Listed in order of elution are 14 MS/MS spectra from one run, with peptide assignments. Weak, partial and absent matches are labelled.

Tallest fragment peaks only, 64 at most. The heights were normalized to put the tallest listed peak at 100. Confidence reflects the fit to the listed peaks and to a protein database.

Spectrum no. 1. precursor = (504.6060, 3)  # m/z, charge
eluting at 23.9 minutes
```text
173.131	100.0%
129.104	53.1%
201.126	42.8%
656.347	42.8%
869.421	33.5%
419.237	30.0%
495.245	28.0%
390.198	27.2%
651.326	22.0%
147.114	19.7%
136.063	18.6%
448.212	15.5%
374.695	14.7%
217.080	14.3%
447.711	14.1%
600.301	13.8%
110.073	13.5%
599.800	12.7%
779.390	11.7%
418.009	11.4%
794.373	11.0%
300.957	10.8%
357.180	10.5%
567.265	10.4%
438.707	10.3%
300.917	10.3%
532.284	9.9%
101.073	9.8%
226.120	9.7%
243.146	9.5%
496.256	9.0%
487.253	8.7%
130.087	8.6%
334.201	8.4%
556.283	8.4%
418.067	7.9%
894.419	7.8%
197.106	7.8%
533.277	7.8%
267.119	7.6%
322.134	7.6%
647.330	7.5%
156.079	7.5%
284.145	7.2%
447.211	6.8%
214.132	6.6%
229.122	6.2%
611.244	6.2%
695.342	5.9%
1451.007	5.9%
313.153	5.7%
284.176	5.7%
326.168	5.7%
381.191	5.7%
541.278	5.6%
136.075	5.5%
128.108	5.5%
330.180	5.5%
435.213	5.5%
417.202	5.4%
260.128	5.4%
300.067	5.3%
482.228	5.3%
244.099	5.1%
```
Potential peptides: {"TVLSNKPEQGH(ox)ASK": "20%", "TVLSNKP(ox)EQGHASK": "15%"}
The site of the modification is ambiguous.
Assigned peaks (first sequence): 147.114 [y1] | 869.421 [y8] | 435.213 [y8++] | 556.283 [y10++] | 599.800 [y11++] | 656.347 [y12++] | 201.126 [b2] | 129.104 [y1-H2O] | 130.087 [y1-NH3] | 173.131 [a2] | 330.180 [internal SNK] | 101.073 [immonium Q] | 110.073 [immonium H] | 600.301 [y11++ isotope]

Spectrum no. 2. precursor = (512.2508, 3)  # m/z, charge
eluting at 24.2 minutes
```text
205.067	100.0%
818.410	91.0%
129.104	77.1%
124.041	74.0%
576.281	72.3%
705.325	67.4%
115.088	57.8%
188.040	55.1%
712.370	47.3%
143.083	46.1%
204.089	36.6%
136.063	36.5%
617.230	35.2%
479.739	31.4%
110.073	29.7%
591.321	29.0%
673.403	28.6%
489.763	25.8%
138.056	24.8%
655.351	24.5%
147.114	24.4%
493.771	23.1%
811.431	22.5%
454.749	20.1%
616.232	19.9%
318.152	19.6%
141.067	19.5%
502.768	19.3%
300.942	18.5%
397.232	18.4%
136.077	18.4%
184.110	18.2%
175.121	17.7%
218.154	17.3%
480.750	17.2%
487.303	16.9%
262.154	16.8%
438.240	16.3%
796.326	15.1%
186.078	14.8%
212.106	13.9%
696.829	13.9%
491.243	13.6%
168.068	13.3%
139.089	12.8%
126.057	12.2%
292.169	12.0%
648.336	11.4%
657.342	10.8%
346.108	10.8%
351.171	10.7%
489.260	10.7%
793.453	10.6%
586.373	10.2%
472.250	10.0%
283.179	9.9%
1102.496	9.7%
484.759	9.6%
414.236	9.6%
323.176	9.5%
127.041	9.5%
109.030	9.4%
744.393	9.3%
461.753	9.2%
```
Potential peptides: {"AAYKVDQN(-nh3)DNTANK": "10%", "AAYKVDQNDN(-nh3)TANK": "10%", "AAYKVDQNDNTAN(-nh3)K": "5%", "AAYKVDQ(-nh3)NDNTANK": "5%"}
The site of the modification is ambiguous.
Assigned peaks (first sequence): 147.114 [y1] | 696.829 [y12++] | 143.083 [b2] | 648.336 [b6] | 1102.496 [b10] | 129.104 [y1-H2O] | 115.088 [a2] | 136.077 [immonium Y]

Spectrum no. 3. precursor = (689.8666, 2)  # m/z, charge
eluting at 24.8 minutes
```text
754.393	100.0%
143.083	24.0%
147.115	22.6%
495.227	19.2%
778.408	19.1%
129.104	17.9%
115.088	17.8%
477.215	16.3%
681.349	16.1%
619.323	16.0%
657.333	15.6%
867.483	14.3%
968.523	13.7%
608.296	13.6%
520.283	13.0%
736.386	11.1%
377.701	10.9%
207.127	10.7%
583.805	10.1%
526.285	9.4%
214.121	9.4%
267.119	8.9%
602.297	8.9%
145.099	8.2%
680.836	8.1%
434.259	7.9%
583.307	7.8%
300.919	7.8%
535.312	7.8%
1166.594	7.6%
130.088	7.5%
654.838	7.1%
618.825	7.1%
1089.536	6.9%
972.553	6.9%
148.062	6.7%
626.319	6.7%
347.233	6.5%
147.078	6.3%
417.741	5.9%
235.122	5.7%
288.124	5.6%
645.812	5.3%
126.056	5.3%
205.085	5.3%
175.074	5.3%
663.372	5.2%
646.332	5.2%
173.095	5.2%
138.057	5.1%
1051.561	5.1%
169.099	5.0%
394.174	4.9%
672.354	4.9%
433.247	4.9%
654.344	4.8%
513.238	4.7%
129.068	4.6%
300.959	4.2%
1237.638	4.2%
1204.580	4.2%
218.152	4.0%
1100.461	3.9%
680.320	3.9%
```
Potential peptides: {"AAANT(-h2o)TLPHSSGAAK": "90%"}
PTMs: dehydration on T5
Cleavages seen: 12 of 14
Order taken from the database: S11-A13
Assigned peaks: 147.115 [y1] | 218.152 [y2] | 433.247 [y5] | 520.283 [y6] | 657.333 [y7] | 754.393 [y8] | 377.701 [y8++] | 867.483 [y9] | 968.523 [y10] | 1051.561 [y11] | 526.285 [y11++] | 583.307 [y12++] | 618.825 [y13++] | 654.344 [y14++] | 143.083 [b2] | 214.121 [b3] | 129.104 [y1-H2O] | 130.088 [y1-NH3] | 736.386 [y8-H2O] | 394.174 [b5-NH3] | 495.227 [b6-NH3] | 608.296 [b14-NH3++] | 115.088 [a2] | 681.349 [precursor-NH3++] | 129.068 [internal GA] | 147.078 [internal SS-CO] | 175.074 [internal SS] | 207.127 [internal PH-CO] | 235.122 [internal PH] | 583.805 [y12++ isotope]

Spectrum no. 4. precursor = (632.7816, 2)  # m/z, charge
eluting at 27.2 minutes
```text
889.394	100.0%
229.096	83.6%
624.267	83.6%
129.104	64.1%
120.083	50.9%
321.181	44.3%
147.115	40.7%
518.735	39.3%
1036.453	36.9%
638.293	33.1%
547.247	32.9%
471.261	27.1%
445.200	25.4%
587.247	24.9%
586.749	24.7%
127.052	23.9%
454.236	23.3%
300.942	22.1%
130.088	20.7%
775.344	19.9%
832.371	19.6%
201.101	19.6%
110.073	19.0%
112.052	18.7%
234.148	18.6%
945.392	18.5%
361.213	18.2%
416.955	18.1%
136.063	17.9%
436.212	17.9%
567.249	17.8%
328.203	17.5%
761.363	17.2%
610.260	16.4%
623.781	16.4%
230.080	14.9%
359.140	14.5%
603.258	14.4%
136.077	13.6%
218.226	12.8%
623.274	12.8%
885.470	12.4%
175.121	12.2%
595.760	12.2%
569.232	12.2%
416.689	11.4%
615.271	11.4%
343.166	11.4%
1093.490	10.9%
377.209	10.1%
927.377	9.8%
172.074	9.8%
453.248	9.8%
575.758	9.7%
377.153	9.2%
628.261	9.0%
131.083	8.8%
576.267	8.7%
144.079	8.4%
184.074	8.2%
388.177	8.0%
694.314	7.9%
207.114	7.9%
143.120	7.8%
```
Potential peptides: no reliable match

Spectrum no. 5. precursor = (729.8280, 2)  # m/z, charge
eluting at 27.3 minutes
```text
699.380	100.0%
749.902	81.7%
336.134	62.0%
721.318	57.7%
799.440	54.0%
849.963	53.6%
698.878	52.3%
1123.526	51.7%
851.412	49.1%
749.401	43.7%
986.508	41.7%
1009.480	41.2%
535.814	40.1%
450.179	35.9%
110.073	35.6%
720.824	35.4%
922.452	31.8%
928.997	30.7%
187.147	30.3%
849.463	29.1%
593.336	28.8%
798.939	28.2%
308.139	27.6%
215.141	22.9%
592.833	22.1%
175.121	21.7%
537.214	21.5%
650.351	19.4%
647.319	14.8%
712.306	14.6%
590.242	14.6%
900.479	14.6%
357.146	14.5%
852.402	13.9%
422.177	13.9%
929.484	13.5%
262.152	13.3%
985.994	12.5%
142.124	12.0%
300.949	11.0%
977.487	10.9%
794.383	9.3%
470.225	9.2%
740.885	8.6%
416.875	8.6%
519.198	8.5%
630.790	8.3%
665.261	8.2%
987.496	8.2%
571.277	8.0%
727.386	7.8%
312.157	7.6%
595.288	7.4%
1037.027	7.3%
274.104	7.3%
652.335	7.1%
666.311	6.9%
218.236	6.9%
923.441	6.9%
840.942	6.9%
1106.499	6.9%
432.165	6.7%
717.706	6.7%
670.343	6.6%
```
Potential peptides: {"TN(-nh3)HNSAGFTNQER": "70%"}
Assigned peaks: 175.121 [y1] | 647.319 [y5] | 794.383 [y6] | 851.412 [y7] | 922.452 [y8] | 1009.480 [y9] | 1123.526 [y10] | 630.790 [y11++] | 336.134 [b3] | 450.179 [b4] | 537.214 [b5] | 1106.499 [y10-NH3] | 432.165 [b4-H2O] | 519.198 [b5-H2O] | 590.242 [b6-H2O] | 308.139 [a3] | 720.824 [precursor-H2O++] | 721.318 [precursor-NH3++] | 110.073 [immonium H]

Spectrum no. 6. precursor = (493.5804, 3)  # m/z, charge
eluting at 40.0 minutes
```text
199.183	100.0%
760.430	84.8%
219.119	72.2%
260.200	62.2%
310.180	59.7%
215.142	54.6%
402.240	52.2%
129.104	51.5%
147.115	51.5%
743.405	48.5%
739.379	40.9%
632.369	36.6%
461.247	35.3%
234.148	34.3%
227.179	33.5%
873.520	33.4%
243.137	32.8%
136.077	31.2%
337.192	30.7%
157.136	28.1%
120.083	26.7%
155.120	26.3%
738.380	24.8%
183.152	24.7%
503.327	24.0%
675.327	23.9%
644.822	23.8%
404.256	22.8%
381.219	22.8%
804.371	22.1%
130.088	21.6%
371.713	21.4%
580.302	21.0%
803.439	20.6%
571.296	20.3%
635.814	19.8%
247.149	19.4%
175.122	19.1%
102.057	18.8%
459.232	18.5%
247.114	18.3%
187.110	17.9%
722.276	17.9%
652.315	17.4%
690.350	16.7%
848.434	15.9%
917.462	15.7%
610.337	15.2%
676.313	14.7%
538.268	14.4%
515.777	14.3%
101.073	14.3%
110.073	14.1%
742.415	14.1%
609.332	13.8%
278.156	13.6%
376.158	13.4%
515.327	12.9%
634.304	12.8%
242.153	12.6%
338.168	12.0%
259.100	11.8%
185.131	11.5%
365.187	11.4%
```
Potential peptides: {"NPQTGAEIEIPASK and an aluminium ion in place of three protons (+23.958 Da), position not fixed by the fragments": "40%"}
Assigned peaks: 147.115 [y1] | 234.148 [y2] | 402.240 [y4] | 515.327 [y5] | 722.276 [b7] | 129.104 [y1-H2O] | 130.088 [y1-NH3] | 101.073 [immonium Q] | 102.057 [immonium E]

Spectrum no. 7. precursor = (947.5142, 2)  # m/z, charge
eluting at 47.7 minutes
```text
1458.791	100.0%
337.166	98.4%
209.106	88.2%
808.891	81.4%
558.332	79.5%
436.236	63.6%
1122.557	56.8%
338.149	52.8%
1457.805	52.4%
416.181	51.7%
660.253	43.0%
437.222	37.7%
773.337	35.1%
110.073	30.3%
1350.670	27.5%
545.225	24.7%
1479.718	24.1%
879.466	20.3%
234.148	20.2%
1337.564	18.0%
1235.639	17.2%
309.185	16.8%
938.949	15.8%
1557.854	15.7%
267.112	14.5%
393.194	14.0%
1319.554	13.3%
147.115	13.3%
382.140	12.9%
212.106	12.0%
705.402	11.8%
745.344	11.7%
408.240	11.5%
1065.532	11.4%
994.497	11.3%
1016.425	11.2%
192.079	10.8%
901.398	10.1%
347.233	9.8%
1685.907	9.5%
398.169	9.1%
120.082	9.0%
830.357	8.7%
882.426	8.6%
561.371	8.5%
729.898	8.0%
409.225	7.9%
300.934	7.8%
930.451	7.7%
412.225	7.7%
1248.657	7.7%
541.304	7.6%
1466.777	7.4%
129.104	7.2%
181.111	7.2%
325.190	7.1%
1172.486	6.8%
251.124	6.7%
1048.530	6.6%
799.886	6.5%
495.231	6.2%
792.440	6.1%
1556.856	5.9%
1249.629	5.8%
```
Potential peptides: {"AHQVPLSLEQN(deam)DLSTLK": "45%", "AHQVPLSLEQ(deam)NDLSTLK": "10%"}
The site of the modification is ambiguous.
Assigned peaks (first sequence): 147.115 [y1] | 561.371 [y5] | 1048.530 [y9] | 1248.657 [y11] | 1458.791 [y13] | 729.898 [y13++] | 1557.854 [y14] | 1685.907 [y15] | 209.106 [b2] | 337.166 [b3] | 436.236 [b4] | 129.104 [y1-H2O] | 181.111 [a2] | 408.240 [a4] | 325.190 [internal QVP] | 110.073 [immonium H]

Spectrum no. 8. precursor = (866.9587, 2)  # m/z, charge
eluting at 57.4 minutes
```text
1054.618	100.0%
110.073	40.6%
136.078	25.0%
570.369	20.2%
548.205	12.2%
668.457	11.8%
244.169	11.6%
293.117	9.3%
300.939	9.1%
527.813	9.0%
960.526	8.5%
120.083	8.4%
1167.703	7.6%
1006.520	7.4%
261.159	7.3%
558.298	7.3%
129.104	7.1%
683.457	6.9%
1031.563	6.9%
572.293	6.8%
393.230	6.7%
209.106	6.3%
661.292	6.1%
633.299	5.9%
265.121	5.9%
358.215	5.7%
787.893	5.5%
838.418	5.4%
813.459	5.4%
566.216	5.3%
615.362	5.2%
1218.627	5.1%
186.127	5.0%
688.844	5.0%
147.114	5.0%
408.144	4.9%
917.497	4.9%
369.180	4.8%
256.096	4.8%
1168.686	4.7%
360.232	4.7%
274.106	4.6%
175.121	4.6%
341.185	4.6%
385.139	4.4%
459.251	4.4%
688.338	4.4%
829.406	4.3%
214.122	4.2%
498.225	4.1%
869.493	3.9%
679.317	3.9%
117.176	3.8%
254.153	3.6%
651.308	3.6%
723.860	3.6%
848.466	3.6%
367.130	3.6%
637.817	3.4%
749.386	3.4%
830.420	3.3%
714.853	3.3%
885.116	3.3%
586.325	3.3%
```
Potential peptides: {"YEDGTIPAW(diox)PVIIAR": "40%"}
Assigned peaks: 175.121 [y1] | 668.457 [y6] | 1054.618 [y9] | 527.813 [y9++] | 1167.703 [y10] | 293.117 [b2] | 408.144 [b3] | 566.216 [b5] | 869.493 [y7-NH3] | 548.205 [b5-H2O] | 661.292 [b6-H2O] | 265.121 [a2] | 256.096 [internal DGT-H2O] | 274.106 [internal DGT] | 136.078 [immonium Y]

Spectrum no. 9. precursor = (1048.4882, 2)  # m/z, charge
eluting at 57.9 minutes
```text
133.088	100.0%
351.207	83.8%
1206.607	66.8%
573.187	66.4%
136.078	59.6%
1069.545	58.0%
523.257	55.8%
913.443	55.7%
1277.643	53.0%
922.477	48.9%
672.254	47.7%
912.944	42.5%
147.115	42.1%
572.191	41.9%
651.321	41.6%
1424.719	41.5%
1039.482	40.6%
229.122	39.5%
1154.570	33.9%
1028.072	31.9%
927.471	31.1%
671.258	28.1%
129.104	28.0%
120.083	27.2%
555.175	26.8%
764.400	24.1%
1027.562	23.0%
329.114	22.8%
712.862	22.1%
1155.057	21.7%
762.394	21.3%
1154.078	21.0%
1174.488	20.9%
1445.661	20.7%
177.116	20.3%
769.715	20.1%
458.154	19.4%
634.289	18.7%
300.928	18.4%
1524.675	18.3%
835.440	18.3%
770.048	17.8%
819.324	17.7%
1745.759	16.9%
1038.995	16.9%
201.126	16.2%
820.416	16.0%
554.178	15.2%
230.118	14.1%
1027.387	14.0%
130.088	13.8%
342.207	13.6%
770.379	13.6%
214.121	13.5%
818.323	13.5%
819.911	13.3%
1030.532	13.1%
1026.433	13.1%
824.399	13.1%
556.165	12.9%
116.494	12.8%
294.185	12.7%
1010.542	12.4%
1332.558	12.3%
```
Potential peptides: {"(fo)-ENGEDVFAHFSAIQGDGFK": "90%"}
PTMs: formylation on the N-terminus
Cleavages seen: 16 of 18
Source protein: Cold-shock protein (KII88_07250, A0AB35G037)
Order taken from the database: E1-N2, G15-D16
Assigned peaks: 147.115 [y1] | 294.185 [y2] | 351.207 [y3] | 523.257 [y5] | 651.321 [y6] | 764.400 [y7] | 835.440 [y8] | 922.477 [y9] | 1069.545 [y10] | 1206.607 [y11] | 1277.643 [y12] | 1424.719 [y13] | 712.862 [y13++] | 762.394 [y14++] | 819.911 [y15++] | 912.944 [y17++] | 329.114 [b3] | 458.154 [b4] | 573.187 [b5] | 672.254 [b6] | 819.324 [b7] | 1174.488 [b10] | 1332.558 [b12] | 1445.661 [b13] | 1745.759 [b16] | 129.104 [y1-H2O] | 130.088 [y1-NH3] | 634.289 [y6-NH3] | 555.175 [b5-H2O] | 556.165 [b5-NH3] | 1039.482 [precursor-H2O++] | 120.083 [immonium F] | 820.416 [y15++ isotope] | 913.443 [y17++ isotope]

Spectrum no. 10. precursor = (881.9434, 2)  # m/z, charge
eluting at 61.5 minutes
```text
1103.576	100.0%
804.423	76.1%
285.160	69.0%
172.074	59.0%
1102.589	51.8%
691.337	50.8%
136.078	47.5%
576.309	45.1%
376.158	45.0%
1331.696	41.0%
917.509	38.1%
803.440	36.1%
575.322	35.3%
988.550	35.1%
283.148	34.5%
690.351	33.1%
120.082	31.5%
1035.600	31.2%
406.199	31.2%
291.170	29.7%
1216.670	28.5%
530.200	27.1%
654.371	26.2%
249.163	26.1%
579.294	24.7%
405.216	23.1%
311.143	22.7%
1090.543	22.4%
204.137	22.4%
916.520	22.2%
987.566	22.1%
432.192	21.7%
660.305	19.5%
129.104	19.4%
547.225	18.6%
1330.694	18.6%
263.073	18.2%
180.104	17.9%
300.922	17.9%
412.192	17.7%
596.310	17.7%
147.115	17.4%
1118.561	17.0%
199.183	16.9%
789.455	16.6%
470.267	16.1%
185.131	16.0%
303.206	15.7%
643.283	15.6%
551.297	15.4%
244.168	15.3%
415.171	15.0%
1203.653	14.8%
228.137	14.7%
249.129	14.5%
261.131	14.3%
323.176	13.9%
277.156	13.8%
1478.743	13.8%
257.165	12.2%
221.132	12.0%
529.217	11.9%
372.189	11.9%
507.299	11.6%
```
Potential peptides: {"GNLM(ox)DIDAIIDGLN(deam)SGK": "90%"}
PTMs: oxidation on M4 and deamidation on N14
Cleavages seen: 14 of 16
Order taken from the database: G1-N2, G12-L13
Assigned peaks: 147.115 [y1] | 204.137 [y2] | 291.170 [y3] | 406.199 [y4] | 576.309 [y6] | 691.337 [y7] | 804.423 [y8] | 917.509 [y9] | 988.550 [y10] | 1103.576 [y11] | 1216.670 [y12] | 1331.696 [y13] | 1478.743 [y14] | 172.074 [b2] | 285.160 [b3] | 432.192 [b4] | 547.225 [b5] | 660.305 [b6] | 129.104 [y1-H2O] | 415.171 [b4-NH3] | 529.217 [b5-H2O] | 530.200 [b5-NH3] | 596.310 [b6-CH4SO] | 643.283 [b6-NH3] | 257.165 [a3] | 185.131 [internal AI] | 228.137 [internal NL] | 261.131 [internal LM(ox)] | 263.073 [internal M(ox)D] | 376.158 [internal LM(ox)D]

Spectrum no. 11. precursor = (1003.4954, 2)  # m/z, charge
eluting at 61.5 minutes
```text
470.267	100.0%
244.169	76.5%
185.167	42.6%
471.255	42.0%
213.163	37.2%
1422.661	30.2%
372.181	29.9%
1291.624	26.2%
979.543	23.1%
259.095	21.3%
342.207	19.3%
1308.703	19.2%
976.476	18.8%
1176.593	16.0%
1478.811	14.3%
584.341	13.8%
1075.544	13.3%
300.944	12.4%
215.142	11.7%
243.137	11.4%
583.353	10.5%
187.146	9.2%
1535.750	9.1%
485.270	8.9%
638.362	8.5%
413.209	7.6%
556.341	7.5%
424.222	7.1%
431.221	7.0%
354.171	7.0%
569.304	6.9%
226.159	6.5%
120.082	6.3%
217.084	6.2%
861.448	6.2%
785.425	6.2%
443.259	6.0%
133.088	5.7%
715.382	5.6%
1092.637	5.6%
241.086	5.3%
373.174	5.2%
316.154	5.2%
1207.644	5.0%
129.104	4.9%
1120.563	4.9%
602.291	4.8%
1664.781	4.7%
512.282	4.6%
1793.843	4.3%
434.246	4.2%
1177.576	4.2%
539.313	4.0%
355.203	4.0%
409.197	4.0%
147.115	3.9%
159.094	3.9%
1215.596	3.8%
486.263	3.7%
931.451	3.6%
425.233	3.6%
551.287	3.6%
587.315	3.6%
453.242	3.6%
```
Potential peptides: {"VIEELMDTVDS(fo)YIPEPK": "90%"}
PTMs: formylation on S11
Cleavages seen: 13 of 16
Order taken from the database: V1-I2, S11-Y12, P14-E15
Assigned peaks: 147.115 [y1] | 244.169 [y2] | 470.267 [y4] | 583.353 [y5] | 861.448 [y7] | 976.476 [y8] | 1075.544 [y9] | 1176.593 [y10] | 1291.624 [y11] | 1422.661 [y12] | 1535.750 [y13] | 1664.781 [y14] | 1793.843 [y15] | 213.163 [b2] | 342.207 [b3] | 471.255 [b4] | 584.341 [b5] | 715.382 [b6] | 931.451 [b8] | 129.104 [y1-H2O] | 226.159 [y2-H2O] | 355.203 [y3-H2O] | 453.242 [b4-H2O] | 185.167 [a2] | 443.259 [a4] | 556.341 [a5] | 215.142 [internal IE-CO] | 217.084 [internal DT] | 241.086 [internal EE-H2O] | 243.137 [internal IE] | 259.095 [internal EE] | 316.154 [internal DTV] | 354.171 [internal IEE-H2O] | 372.181 [internal IEE] | 485.270 [internal IEEL]

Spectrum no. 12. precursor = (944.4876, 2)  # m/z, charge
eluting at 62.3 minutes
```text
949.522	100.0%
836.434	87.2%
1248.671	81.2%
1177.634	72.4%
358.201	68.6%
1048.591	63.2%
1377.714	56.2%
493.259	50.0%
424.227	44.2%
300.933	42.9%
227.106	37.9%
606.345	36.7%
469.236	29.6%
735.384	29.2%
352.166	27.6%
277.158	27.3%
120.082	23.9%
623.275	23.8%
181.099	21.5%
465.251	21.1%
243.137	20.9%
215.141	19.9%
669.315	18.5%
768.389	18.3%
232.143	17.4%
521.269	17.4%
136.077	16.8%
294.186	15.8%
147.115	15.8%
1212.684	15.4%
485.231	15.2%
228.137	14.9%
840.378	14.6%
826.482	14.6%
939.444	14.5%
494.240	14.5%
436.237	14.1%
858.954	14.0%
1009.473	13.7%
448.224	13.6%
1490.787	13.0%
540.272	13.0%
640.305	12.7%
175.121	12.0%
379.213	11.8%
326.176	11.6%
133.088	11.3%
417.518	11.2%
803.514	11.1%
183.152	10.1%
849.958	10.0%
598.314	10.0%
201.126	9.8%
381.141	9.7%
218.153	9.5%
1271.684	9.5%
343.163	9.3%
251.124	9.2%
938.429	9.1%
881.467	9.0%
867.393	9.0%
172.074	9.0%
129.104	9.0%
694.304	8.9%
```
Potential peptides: {"GNPT(fo)LEAEVITELGGFGR": "85%"}
PTMs: formylation on T4
Cleavages seen: 15 of 17
Order taken from the database: G1-N2, P3-T4
Assigned peaks: 175.121 [y1] | 232.143 [y2] | 379.213 [y3] | 436.237 [y4] | 493.259 [y5] | 606.345 [y6] | 735.384 [y7] | 836.434 [y8] | 949.522 [y9] | 1048.591 [y10] | 1177.634 [y11] | 1248.671 [y12] | 1377.714 [y13] | 1490.787 [y14] | 858.954 [y16++] | 172.074 [b2] | 640.305 [b6] | 840.378 [b8] | 939.444 [b9] | 381.141 [b4-NH3] | 623.275 [b6-NH3] | 694.304 [b7-NH3] | 215.141 [internal IT] | 227.106 [internal PT(fo)] | 228.137 [internal LGG] | 243.137 [internal T(fo)L] | 469.236 [internal PT(fo)LE] | 540.272 [internal PT(fo)LEA] | 669.315 [internal PT(fo)LEAE] | 120.082 [immonium F]

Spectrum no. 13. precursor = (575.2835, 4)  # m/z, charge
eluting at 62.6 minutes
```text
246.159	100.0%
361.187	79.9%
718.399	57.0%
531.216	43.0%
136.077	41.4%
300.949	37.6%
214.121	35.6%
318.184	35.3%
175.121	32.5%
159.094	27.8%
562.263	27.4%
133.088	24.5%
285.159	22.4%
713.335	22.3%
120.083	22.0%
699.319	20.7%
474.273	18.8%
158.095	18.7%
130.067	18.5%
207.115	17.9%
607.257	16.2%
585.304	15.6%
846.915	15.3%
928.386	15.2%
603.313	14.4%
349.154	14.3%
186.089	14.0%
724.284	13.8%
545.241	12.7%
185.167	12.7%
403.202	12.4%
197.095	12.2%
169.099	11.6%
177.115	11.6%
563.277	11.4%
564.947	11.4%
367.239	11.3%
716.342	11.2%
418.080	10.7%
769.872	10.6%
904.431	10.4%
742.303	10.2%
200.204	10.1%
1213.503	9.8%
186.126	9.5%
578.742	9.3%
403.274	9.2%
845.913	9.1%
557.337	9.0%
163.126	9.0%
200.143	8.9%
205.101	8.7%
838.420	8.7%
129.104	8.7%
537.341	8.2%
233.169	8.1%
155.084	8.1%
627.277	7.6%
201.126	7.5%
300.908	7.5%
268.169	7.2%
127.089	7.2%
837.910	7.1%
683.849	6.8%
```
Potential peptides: {"VNAYNPGIVLTPMWDEIDAR + an aluminium ion in place of three protons (+23.958 Da) (site open)": "90%"}
Assigned peaks: 175.121 [y1] | 246.159 [y2] | 361.187 [y3] | 474.273 [y4] | 603.313 [y5] | 742.303 [y6] | 928.386 [y7] | 578.742 [y9++] | 214.121 [b2] | 285.159 [b3] | 562.263 [b5] | 716.342 [b7] | 158.095 [y1-NH3] | 585.304 [y5-H2O] | 724.284 [y6-H2O] | 197.095 [b2-NH3] | 545.241 [b5-NH3] | 699.319 [b7-NH3] | 186.126 [a2] | 127.089 [internal PG-CO] | 155.084 [internal PG] | 186.089 [internal NA] | 268.169 [internal PGI] | 349.154 [internal NAY] | 367.239 [internal PGIV] | 136.077 [immonium Y] | 159.094 [immonium W]

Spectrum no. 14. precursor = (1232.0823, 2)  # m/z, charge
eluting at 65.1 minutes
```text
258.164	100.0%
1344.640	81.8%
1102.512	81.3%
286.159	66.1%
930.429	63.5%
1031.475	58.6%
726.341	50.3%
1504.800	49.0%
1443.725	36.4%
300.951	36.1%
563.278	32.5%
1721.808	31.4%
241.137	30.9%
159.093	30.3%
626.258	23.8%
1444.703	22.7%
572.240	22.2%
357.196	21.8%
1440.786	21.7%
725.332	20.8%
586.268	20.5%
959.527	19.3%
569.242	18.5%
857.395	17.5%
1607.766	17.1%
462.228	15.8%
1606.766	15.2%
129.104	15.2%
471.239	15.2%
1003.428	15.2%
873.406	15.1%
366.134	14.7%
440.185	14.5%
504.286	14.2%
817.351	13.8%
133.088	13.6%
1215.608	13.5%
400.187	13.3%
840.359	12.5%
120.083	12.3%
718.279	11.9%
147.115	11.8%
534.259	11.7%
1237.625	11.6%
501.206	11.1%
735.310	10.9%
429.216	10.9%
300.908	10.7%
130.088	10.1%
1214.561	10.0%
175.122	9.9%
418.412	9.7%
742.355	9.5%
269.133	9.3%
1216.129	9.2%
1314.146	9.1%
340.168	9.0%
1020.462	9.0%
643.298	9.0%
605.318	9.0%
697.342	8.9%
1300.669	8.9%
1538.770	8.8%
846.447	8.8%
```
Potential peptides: {"WVANDGVDYVLEATGFYTS(fo)AEK": "85%"}
PTMs: formylation on S19
Cleavages seen: 17 of 21
Order taken from the database: W1-V2, L11-E12, S19-E21
Assigned peaks: 147.115 [y1] | 462.228 [y4] | 563.278 [y5] | 726.341 [y6] | 873.406 [y7] | 930.429 [y8] | 1031.475 [y9] | 1102.512 [y10] | 1344.640 [y12] | 1443.725 [y13] | 1606.766 [y14] | 1721.808 [y15] | 286.159 [b2] | 357.196 [b3] | 471.239 [b4] | 586.268 [b5] | 643.298 [b6] | 742.355 [b7] | 857.395 [b8] | 1020.462 [b9] | 129.104 [y1-H2O] | 130.088 [y1-NH3] | 569.242 [b5-NH3] | 626.258 [b6-NH3] | 725.332 [b7-NH3] | 840.359 [b8-NH3] | 1003.428 [b9-NH3] | 258.164 [a2] | 400.187 [internal VAND] | 120.083 [immonium F] | 159.093 [immonium W] | 1607.766 [y14 isotope]

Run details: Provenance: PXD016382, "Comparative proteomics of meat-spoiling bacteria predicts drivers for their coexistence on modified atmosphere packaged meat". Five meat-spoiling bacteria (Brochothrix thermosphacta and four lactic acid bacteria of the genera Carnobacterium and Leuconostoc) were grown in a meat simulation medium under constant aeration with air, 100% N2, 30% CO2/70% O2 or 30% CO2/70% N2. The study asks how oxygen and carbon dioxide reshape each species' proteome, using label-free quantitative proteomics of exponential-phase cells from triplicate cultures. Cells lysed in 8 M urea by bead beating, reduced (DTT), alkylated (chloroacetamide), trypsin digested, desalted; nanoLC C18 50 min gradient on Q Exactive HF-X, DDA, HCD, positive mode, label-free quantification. Recorded for this sample: material: bacterial cells; medium: meat simulation medium; time: exponential growth phase. The protease used was trypsin. Which instrument and fragmentation? Q Exactive HF-X and HCD.